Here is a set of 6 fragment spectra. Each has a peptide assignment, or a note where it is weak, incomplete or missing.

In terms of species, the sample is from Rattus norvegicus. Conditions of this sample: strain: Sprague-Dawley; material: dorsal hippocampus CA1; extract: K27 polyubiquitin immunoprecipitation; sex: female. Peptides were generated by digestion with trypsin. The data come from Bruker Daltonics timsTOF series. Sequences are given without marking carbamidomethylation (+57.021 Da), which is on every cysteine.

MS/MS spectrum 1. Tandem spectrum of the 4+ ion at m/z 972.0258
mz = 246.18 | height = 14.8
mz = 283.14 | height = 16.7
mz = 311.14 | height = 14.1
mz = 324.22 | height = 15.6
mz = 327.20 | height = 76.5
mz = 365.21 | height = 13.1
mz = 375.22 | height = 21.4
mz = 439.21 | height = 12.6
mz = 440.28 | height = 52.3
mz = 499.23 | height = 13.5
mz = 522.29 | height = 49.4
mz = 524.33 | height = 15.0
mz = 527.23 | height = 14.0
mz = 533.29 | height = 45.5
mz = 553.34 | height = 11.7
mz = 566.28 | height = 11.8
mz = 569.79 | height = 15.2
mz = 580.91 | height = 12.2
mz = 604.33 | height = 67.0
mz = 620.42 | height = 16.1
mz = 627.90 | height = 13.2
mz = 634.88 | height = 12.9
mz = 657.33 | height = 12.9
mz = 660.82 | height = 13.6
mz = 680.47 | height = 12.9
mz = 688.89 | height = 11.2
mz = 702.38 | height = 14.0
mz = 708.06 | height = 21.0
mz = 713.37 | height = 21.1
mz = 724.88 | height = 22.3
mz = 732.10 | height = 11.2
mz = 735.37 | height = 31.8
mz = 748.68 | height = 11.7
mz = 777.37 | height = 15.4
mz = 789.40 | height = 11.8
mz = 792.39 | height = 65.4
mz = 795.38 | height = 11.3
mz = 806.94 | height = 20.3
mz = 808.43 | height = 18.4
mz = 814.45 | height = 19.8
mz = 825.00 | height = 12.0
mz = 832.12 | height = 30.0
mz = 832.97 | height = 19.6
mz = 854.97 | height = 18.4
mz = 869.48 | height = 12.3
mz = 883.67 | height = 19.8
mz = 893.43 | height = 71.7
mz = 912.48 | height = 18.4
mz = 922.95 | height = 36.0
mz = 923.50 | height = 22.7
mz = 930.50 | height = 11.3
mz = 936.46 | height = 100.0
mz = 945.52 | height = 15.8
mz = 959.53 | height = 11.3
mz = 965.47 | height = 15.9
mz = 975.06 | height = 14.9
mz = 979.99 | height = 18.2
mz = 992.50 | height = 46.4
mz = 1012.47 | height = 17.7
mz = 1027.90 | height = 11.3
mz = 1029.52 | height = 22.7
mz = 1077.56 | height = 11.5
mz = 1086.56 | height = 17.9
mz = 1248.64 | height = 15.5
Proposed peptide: YFSFPGELLMRMLQMLVLPLIISSLVTGMAALDSK [tentative]
Peak annotations:
mz = 246.18 | height = 14.8 | label = ?
mz = 283.14 | height = 16.7 | label = a2
mz = 311.14 | height = 14.1 | label = b2
mz = 324.22 | height = 15.6 | label = internal LPL
mz = 327.20 | height = 76.5 | label = ?
mz = 365.21 | height = 13.1 | label = ?
mz = 375.22 | height = 21.4 | label = ?
mz = 439.21 | height = 12.6 | label = ?
mz = 440.28 | height = 52.3 | label = ?
mz = 499.23 | height = 13.5 | label = ?
mz = 522.29 | height = 49.4 | label = ?
mz = 524.33 | height = 15.0 | label = ?
mz = 527.23 | height = 14.0 | label = b4-H2O
mz = 533.29 | height = 45.5 | label = y5
mz = 553.34 | height = 11.7 | label = ?
mz = 566.28 | height = 11.8 | label = ?
mz = 569.79 | height = 15.2 | label = ?
mz = 580.91 | height = 12.2 | label = ?
mz = 604.33 | height = 67.0 | label = y6
mz = 620.42 | height = 16.1 | label = ?
mz = 627.90 | height = 13.2 | label = ?
mz = 634.88 | height = 12.9 | label = ?
mz = 657.33 | height = 12.9 | label = ?
mz = 660.82 | height = 13.6 | label = ?
mz = 680.47 | height = 12.9 | label = ?
mz = 688.89 | height = 11.2 | label = ?
mz = 702.38 | height = 14.0 | label = ?
mz = 708.06 | height = 21.0 | label = ?
mz = 713.37 | height = 21.1 | label = ?
mz = 724.88 | height = 22.3 | label = ?
mz = 732.10 | height = 11.2 | label = ?
mz = 735.37 | height = 31.8 | label = y7
mz = 748.68 | height = 11.7 | label = ?
mz = 777.37 | height = 15.4 | label = ?
mz = 789.40 | height = 11.8 | label = ?
mz = 792.39 | height = 65.4 | label = y8
mz = 795.38 | height = 11.3 | label = ?
mz = 806.94 | height = 20.3 | label = ?
mz = 808.43 | height = 18.4 | label = ?
mz = 814.45 | height = 19.8 | label = ?
mz = 825.00 | height = 12.0 | label = ?
mz = 832.12 | height = 30.0 | label = ?
mz = 832.97 | height = 19.6 | label = ?
mz = 854.97 | height = 18.4 | label = ?
mz = 869.48 | height = 12.3 | label = ?
mz = 883.67 | height = 19.8 | label = ?
mz = 893.43 | height = 71.7 | label = y9
mz = 912.48 | height = 18.4 | label = ?
mz = 922.95 | height = 36.0 | label = b15 2+
mz = 923.50 | height = 22.7 | label = ?
mz = 930.50 | height = 11.3 | label = ?
mz = 936.46 | height = 100.0 | label = ?
mz = 945.52 | height = 15.8 | label = ?
mz = 959.53 | height = 11.3 | label = ?
mz = 965.47 | height = 15.9 | label = ?
mz = 975.06 | height = 14.9 | label = ?
mz = 979.99 | height = 18.2 | label = ?
mz = 992.50 | height = 46.4 | label = y10
mz = 1012.47 | height = 17.7 | label = ?
mz = 1027.90 | height = 11.3 | label = ?
mz = 1029.52 | height = 22.7 | label = ?
mz = 1077.56 | height = 11.5 | label = ?
mz = 1086.56 | height = 17.9 | label = ?
mz = 1248.64 | height = 15.5 | label = ?

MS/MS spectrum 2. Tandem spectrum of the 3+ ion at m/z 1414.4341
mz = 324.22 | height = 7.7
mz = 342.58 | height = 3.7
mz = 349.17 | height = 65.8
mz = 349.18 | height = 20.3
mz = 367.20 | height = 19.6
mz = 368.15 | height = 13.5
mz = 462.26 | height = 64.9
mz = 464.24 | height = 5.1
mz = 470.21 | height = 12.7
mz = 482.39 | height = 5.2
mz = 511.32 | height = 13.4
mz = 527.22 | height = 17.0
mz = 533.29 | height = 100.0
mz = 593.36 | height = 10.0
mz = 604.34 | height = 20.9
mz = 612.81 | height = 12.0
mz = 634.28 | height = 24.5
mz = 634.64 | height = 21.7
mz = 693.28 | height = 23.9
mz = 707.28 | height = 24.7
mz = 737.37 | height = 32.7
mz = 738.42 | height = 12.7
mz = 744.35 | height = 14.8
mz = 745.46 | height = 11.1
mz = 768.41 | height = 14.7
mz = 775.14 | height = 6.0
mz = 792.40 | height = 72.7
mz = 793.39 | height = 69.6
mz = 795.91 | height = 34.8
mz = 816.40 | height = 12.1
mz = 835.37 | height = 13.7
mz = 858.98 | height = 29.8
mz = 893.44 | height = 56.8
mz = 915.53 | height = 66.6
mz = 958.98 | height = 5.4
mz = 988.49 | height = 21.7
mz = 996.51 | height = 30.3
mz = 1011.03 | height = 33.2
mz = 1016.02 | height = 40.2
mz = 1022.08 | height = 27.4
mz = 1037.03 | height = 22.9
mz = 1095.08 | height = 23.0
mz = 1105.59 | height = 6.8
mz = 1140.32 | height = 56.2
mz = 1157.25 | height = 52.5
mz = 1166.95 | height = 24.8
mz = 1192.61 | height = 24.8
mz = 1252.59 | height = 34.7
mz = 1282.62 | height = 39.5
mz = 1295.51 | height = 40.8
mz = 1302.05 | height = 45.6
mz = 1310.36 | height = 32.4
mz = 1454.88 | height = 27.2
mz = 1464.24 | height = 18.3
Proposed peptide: EVKYFSFPGELLMRMLQMLVLPLIISSLVTGMAALDSK [tentative]
Peak annotations:
mz = 324.22 | height = 7.7 | label = ?
mz = 342.58 | height = 3.7 | label = ?
mz = 349.17 | height = 65.8 | label = y3
mz = 349.18 | height = 20.3 | label = ?
mz = 367.20 | height = 19.6 | label = ?
mz = 368.15 | height = 13.5 | label = ?
mz = 462.26 | height = 64.9 | label = y4
mz = 464.24 | height = 5.1 | label = ?
mz = 470.21 | height = 12.7 | label = ?
mz = 482.39 | height = 5.2 | label = ?
mz = 511.32 | height = 13.4 | label = ?
mz = 527.22 | height = 17.0 | label = ?
mz = 533.29 | height = 100.0 | label = y5
mz = 593.36 | height = 10.0 | label = ?
mz = 604.34 | height = 20.9 | label = y6
mz = 612.81 | height = 12.0 | label = ?
mz = 634.28 | height = 24.5 | label = ?
mz = 634.64 | height = 21.7 | label = ?
mz = 693.28 | height = 23.9 | label = ?
mz = 707.28 | height = 24.7 | label = ?
mz = 737.37 | height = 32.7 | label = ?
mz = 738.42 | height = 12.7 | label = ?
mz = 744.35 | height = 14.8 | label = ?
mz = 745.46 | height = 11.1 | label = ?
mz = 768.41 | height = 14.7 | label = ?
mz = 775.14 | height = 6.0 | label = ?
mz = 792.40 | height = 72.7 | label = y8
mz = 793.39 | height = 69.6 | label = ?
mz = 795.91 | height = 34.8 | label = ?
mz = 816.40 | height = 12.1 | label = ?
mz = 835.37 | height = 13.7 | label = ?
mz = 858.98 | height = 29.8 | label = ?
mz = 893.44 | height = 56.8 | label = y9
mz = 915.53 | height = 66.6 | label = ?
mz = 958.98 | height = 5.4 | label = ?
mz = 988.49 | height = 21.7 | label = ?
mz = 996.51 | height = 30.3 | label = ?
mz = 1011.03 | height = 33.2 | label = ?
mz = 1016.02 | height = 40.2 | label = ?
mz = 1022.08 | height = 27.4 | label = ?
mz = 1037.03 | height = 22.9 | label = ?
mz = 1095.08 | height = 23.0 | label = ?
mz = 1105.59 | height = 6.8 | label = y11
mz = 1140.32 | height = 56.2 | label = ?
mz = 1157.25 | height = 52.5 | label = ?
mz = 1166.95 | height = 24.8 | label = ?
mz = 1192.61 | height = 24.8 | label = y12
mz = 1252.59 | height = 34.7 | label = ?
mz = 1282.62 | height = 39.5 | label = ?
mz = 1295.51 | height = 40.8 | label = ?
mz = 1302.05 | height = 45.6 | label = ?
mz = 1310.36 | height = 32.4 | label = ?
mz = 1454.88 | height = 27.2 | label = ?
mz = 1464.24 | height = 18.3 | label = ?

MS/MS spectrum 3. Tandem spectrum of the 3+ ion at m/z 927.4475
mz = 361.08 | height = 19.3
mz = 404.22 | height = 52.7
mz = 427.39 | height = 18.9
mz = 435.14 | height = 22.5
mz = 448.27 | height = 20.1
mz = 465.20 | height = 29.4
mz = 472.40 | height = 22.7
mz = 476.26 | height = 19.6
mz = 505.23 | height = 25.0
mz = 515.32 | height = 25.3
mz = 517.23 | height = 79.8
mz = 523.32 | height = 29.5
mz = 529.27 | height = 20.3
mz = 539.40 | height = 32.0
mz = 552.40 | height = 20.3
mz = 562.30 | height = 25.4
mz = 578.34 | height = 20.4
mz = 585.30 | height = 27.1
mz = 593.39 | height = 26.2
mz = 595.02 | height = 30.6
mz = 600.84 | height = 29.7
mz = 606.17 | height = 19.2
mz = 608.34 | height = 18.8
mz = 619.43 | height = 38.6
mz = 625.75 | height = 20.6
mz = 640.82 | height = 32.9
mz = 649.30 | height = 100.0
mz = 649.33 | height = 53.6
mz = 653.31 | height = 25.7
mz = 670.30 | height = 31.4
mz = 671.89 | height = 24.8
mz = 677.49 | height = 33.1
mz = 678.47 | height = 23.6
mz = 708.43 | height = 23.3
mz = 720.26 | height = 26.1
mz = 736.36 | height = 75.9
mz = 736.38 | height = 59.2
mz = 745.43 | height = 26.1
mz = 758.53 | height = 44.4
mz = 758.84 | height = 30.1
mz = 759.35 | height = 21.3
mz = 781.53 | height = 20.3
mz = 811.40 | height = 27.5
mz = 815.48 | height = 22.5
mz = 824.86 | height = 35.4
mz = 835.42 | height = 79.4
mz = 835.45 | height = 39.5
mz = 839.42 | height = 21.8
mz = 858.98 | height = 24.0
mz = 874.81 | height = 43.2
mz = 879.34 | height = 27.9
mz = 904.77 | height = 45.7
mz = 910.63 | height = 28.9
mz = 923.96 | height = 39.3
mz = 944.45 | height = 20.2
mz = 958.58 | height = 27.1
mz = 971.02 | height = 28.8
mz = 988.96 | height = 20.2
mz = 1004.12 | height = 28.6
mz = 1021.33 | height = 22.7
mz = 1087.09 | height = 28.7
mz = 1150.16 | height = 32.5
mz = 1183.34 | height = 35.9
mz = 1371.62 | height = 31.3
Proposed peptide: GPMM(+15.99)DFLATAVFAFMWLVSSSAWAK [doubtful]; alternatively GPM(+15.99)MDFLATAVFAFMWLVSSSAWAK [doubtful]; alternatively GPMMDFLATAVFAFM(+15.99)WLVSSSAWAK [doubtful]
The peaks do not settle the modification site.
Peak annotations (best match):
mz = 361.08 | height = 19.3 | label = ?
mz = 404.22 | height = 52.7 | label = y3
mz = 427.39 | height = 18.9 | label = ?
mz = 435.14 | height = 22.5 | label = ?
mz = 448.27 | height = 20.1 | label = ?
mz = 465.20 | height = 29.4 | label = ?
mz = 472.40 | height = 22.7 | label = ?
mz = 476.26 | height = 19.6 | label = ?
mz = 505.23 | height = 25.0 | label = ?
mz = 515.32 | height = 25.3 | label = ?
mz = 517.23 | height = 79.8 | label = ?
mz = 523.32 | height = 29.5 | label = ?
mz = 529.27 | height = 20.3 | label = ?
mz = 539.40 | height = 32.0 | label = ?
mz = 552.40 | height = 20.3 | label = ?
mz = 562.30 | height = 25.4 | label = y5
mz = 578.34 | height = 20.4 | label = ?
mz = 585.30 | height = 27.1 | label = ?
mz = 593.39 | height = 26.2 | label = ?
mz = 595.02 | height = 30.6 | label = ?
mz = 600.84 | height = 29.7 | label = ?
mz = 606.17 | height = 19.2 | label = ?
mz = 608.34 | height = 18.8 | label = ?
mz = 619.43 | height = 38.6 | label = ?
mz = 625.75 | height = 20.6 | label = ?
mz = 640.82 | height = 32.9 | label = ?
mz = 649.30 | height = 100.0 | label = ?
mz = 649.33 | height = 53.6 | label = y6
mz = 653.31 | height = 25.7 | label = ?
mz = 670.30 | height = 31.4 | label = ?
mz = 671.89 | height = 24.8 | label = ?
mz = 677.49 | height = 33.1 | label = ?
mz = 678.47 | height = 23.6 | label = ?
mz = 708.43 | height = 23.3 | label = ?
mz = 720.26 | height = 26.1 | label = ?
mz = 736.36 | height = 75.9 | label = y7
mz = 736.38 | height = 59.2 | label = ?
mz = 745.43 | height = 26.1 | label = ?
mz = 758.53 | height = 44.4 | label = ?
mz = 758.84 | height = 30.1 | label = ?
mz = 759.35 | height = 21.3 | label = ?
mz = 781.53 | height = 20.3 | label = ?
mz = 811.40 | height = 27.5 | label = ?
mz = 815.48 | height = 22.5 | label = ?
mz = 824.86 | height = 35.4 | label = ?
mz = 835.42 | height = 79.4 | label = y8
mz = 835.45 | height = 39.5 | label = ?
mz = 839.42 | height = 21.8 | label = ?
mz = 858.98 | height = 24.0 | label = ?
mz = 874.81 | height = 43.2 | label = ?
mz = 879.34 | height = 27.9 | label = ?
mz = 904.77 | height = 45.7 | label = ?
mz = 910.63 | height = 28.9 | label = ?
mz = 923.96 | height = 39.3 | label = ?
mz = 944.45 | height = 20.2 | label = ?
mz = 958.58 | height = 27.1 | label = ?
mz = 971.02 | height = 28.8 | label = ?
mz = 988.96 | height = 20.2 | label = ?
mz = 1004.12 | height = 28.6 | label = ?
mz = 1021.33 | height = 22.7 | label = ?
mz = 1087.09 | height = 28.7 | label = ?
mz = 1150.16 | height = 32.5 | label = ?
mz = 1183.34 | height = 35.9 | label = ?
mz = 1371.62 | height = 31.3 | label = ?

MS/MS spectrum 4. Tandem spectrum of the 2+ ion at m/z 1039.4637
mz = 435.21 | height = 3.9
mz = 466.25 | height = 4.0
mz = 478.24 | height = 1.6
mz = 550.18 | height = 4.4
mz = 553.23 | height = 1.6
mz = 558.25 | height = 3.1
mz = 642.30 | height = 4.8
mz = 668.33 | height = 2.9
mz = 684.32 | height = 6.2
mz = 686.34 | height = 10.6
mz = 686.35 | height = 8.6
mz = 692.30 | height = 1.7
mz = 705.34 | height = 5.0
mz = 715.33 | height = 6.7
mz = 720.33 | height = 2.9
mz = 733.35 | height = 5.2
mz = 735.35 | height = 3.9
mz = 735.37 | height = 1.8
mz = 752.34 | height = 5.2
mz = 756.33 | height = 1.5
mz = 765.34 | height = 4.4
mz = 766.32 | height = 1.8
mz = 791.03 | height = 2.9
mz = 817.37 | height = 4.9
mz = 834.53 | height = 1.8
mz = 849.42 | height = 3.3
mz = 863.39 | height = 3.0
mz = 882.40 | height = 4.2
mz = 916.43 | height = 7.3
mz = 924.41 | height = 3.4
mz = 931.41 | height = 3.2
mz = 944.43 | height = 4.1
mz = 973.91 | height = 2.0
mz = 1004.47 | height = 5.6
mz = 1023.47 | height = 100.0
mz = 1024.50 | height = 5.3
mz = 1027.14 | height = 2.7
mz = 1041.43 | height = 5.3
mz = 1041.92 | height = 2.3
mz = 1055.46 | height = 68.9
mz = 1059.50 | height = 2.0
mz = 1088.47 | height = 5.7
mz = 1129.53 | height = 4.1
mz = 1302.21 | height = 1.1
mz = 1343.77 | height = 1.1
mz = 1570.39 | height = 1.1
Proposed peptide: unidentified

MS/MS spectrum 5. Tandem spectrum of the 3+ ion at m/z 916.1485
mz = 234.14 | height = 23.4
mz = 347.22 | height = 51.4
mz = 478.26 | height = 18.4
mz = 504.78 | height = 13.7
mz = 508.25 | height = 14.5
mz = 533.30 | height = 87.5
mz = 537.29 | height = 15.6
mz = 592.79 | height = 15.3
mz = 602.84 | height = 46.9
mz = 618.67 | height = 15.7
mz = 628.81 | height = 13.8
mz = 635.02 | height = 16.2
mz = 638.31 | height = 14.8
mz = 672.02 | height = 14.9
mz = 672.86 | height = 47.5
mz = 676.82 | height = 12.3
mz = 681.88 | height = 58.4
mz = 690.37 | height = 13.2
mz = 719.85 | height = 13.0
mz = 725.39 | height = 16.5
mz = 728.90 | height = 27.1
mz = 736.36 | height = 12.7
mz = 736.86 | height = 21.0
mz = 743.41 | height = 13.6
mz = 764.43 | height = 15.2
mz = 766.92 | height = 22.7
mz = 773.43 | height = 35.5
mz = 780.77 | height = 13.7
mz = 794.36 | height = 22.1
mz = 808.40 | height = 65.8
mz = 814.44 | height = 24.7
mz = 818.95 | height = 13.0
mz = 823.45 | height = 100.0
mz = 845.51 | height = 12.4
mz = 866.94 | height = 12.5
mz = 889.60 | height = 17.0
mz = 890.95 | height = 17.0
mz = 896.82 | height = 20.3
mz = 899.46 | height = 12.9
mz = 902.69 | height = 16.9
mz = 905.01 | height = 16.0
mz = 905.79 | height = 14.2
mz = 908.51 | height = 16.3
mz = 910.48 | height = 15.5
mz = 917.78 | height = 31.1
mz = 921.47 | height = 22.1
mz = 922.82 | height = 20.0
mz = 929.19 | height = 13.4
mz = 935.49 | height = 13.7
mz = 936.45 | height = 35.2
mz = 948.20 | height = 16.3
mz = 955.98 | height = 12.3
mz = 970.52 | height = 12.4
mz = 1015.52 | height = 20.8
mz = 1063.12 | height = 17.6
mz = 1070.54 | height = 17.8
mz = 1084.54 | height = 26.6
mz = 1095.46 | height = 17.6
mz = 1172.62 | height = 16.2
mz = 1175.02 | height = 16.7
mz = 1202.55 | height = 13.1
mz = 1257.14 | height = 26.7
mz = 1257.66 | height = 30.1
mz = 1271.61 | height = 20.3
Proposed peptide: KYSVWIGGSILASLSTFQQM(+15.99)WISK [fairly confident]
Intensity explained: 46%
Peak annotations:
mz = 234.14 | height = 23.4 | label = y2
mz = 347.22 | height = 51.4 | label = y3
mz = 478.26 | height = 18.4 | label = b4
mz = 504.78 | height = 13.7 | label = ?
mz = 508.25 | height = 14.5 | label = ?
mz = 533.30 | height = 87.5 | label = y4
mz = 537.29 | height = 15.6 | label = b10-H2O 2+
mz = 592.79 | height = 15.3 | label = y9 2+
mz = 602.84 | height = 46.9 | label = b11 2+
mz = 618.67 | height = 15.7 | label = ?
mz = 628.81 | height = 13.8 | label = ?
mz = 635.02 | height = 16.2 | label = ?
mz = 638.31 | height = 14.8 | label = ?
mz = 672.02 | height = 14.9 | label = ?
mz = 672.86 | height = 47.5 | label = b13-H2O 2+
mz = 676.82 | height = 12.3 | label = ?
mz = 681.88 | height = 58.4 | label = b13 2+
mz = 690.37 | height = 13.2 | label = ?
mz = 719.85 | height = 13.0 | label = ?
mz = 725.39 | height = 16.5 | label = ?
mz = 728.90 | height = 27.1 | label = ?
mz = 736.36 | height = 12.7 | label = y12 2+
mz = 736.86 | height = 21.0 | label = ?
mz = 743.41 | height = 13.6 | label = ?
mz = 764.43 | height = 15.2 | label = ?
mz = 766.92 | height = 22.7 | label = ?
mz = 773.43 | height = 35.5 | label = b15-NH3 2+
mz = 780.77 | height = 13.7 | label = ?
mz = 794.36 | height = 22.1 | label = ?
mz = 808.40 | height = 65.8 | label = y6
mz = 814.44 | height = 24.7 | label = ?
mz = 818.95 | height = 13.0 | label = ?
mz = 823.45 | height = 100.0 | label = b16-H2O 2+
mz = 845.51 | height = 12.4 | label = ?
mz = 866.94 | height = 12.5 | label = ?
mz = 889.60 | height = 17.0 | label = ?
mz = 890.95 | height = 17.0 | label = ?
mz = 896.82 | height = 20.3 | label = ?
mz = 899.46 | height = 12.9 | label = ?
mz = 902.69 | height = 16.9 | label = ?
mz = 905.01 | height = 16.0 | label = ?
mz = 905.79 | height = 14.2 | label = ?
mz = 908.51 | height = 16.3 | label = ?
mz = 910.48 | height = 15.5 | label = parent-NH3 3+
mz = 917.78 | height = 31.1 | label = ?
mz = 921.47 | height = 22.1 | label = ?
mz = 922.82 | height = 20.0 | label = ?
mz = 929.19 | height = 13.4 | label = ?
mz = 935.49 | height = 13.7 | label = ?
mz = 936.45 | height = 35.2 | label = y7
mz = 948.20 | height = 16.3 | label = ?
mz = 955.98 | height = 12.3 | label = ?
mz = 970.52 | height = 12.4 | label = ?
mz = 1015.52 | height = 20.8 | label = ?
mz = 1063.12 | height = 17.6 | label = ?
mz = 1070.54 | height = 17.8 | label = ?
mz = 1084.54 | height = 26.6 | label = ?
mz = 1095.46 | height = 17.6 | label = ?
mz = 1172.62 | height = 16.2 | label = ?
mz = 1175.02 | height = 16.7 | label = ?
mz = 1202.55 | height = 13.1 | label = ?
mz = 1257.14 | height = 26.7 | label = b22 2+
mz = 1257.66 | height = 30.1 | label = ?
mz = 1271.61 | height = 20.3 | label = y10

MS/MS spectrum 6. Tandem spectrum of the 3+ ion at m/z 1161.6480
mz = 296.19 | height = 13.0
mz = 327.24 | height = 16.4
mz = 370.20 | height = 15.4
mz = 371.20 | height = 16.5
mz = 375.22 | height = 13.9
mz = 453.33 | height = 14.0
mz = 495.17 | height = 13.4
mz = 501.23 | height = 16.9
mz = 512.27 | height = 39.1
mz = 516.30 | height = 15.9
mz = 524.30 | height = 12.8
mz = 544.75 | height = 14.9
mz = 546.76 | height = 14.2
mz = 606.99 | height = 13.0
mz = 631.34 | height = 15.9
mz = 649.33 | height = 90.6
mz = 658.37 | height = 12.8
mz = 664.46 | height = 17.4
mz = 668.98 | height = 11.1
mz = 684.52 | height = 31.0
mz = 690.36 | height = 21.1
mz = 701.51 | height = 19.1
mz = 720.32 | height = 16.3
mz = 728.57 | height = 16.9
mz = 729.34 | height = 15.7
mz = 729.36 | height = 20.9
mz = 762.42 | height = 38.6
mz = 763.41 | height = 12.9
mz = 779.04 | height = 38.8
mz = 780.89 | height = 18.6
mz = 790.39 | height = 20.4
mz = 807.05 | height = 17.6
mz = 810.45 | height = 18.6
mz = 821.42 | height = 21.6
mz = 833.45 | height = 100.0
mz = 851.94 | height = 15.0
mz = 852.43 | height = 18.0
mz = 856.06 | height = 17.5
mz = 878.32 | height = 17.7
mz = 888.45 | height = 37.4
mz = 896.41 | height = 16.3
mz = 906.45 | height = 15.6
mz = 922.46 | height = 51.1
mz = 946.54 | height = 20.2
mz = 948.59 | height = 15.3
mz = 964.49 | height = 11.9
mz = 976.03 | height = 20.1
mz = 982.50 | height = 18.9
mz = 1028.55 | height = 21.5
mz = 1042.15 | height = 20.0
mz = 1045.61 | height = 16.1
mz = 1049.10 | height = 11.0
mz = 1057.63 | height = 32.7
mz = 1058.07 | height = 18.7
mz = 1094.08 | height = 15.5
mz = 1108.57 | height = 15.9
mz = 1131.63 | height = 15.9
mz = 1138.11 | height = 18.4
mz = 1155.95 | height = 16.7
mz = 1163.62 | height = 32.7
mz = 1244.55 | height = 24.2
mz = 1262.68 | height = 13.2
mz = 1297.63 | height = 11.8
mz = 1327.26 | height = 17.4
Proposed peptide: LGTRAMVYYMSTTIIAAVLGVILVLAIHPGNPK [fairly confident]
Intensity explained: 30%
Peak annotations:
mz = 296.19 | height = 13.0 | label = ?
mz = 327.24 | height = 16.4 | label = ?
mz = 370.20 | height = 15.4 | label = ?
mz = 371.20 | height = 16.5 | label = ?
mz = 375.22 | height = 13.9 | label = ?
mz = 453.33 | height = 14.0 | label = ?
mz = 495.17 | height = 13.4 | label = ?
mz = 501.23 | height = 16.9 | label = ?
mz = 512.27 | height = 39.1 | label = y5
mz = 516.30 | height = 15.9 | label = ?
mz = 524.30 | height = 12.8 | label = ?
mz = 544.75 | height = 14.9 | label = ?
mz = 546.76 | height = 14.2 | label = ?
mz = 606.99 | height = 13.0 | label = ?
mz = 631.34 | height = 15.9 | label = ?
mz = 649.33 | height = 90.6 | label = y6
mz = 658.37 | height = 12.8 | label = ?
mz = 664.46 | height = 17.4 | label = ?
mz = 668.98 | height = 11.1 | label = ?
mz = 684.52 | height = 31.0 | label = ?
mz = 690.36 | height = 21.1 | label = ?
mz = 701.51 | height = 19.1 | label = ?
mz = 720.32 | height = 16.3 | label = ?
mz = 728.57 | height = 16.9 | label = ?
mz = 729.34 | height = 15.7 | label = ?
mz = 729.36 | height = 20.9 | label = b13-H2O 2+
mz = 762.42 | height = 38.6 | label = y7
mz = 763.41 | height = 12.9 | label = ?
mz = 779.04 | height = 38.8 | label = ?
mz = 780.89 | height = 18.6 | label = ?
mz = 790.39 | height = 20.4 | label = ?
mz = 807.05 | height = 17.6 | label = ?
mz = 810.45 | height = 18.6 | label = ?
mz = 821.42 | height = 21.6 | label = ?
mz = 833.45 | height = 100.0 | label = y8
mz = 851.94 | height = 15.0 | label = ?
mz = 852.43 | height = 18.0 | label = ?
mz = 856.06 | height = 17.5 | label = ?
mz = 878.32 | height = 17.7 | label = ?
mz = 888.45 | height = 37.4 | label = ?
mz = 896.41 | height = 16.3 | label = ?
mz = 906.45 | height = 15.6 | label = ?
mz = 922.46 | height = 51.1 | label = b17 2+
mz = 946.54 | height = 20.2 | label = y9
mz = 948.59 | height = 15.3 | label = ?
mz = 964.49 | height = 11.9 | label = ?
mz = 976.03 | height = 20.1 | label = ?
mz = 982.50 | height = 18.9 | label = ?
mz = 1028.55 | height = 21.5 | label = b19 2+
mz = 1042.15 | height = 20.0 | label = ?
mz = 1045.61 | height = 16.1 | label = y10
mz = 1049.10 | height = 11.0 | label = ?
mz = 1057.63 | height = 32.7 | label = ?
mz = 1058.07 | height = 18.7 | label = ?
mz = 1094.08 | height = 15.5 | label = ?
mz = 1108.57 | height = 15.9 | label = ?
mz = 1131.63 | height = 15.9 | label = ?
mz = 1138.11 | height = 18.4 | label = ?
mz = 1155.95 | height = 16.7 | label = parent-NH3 3+
mz = 1163.62 | height = 32.7 | label = ?
mz = 1244.55 | height = 24.2 | label = ?
mz = 1262.68 | height = 13.2 | label = ?
mz = 1297.63 | height = 11.8 | label = ?
mz = 1327.26 | height = 17.4 | label = ?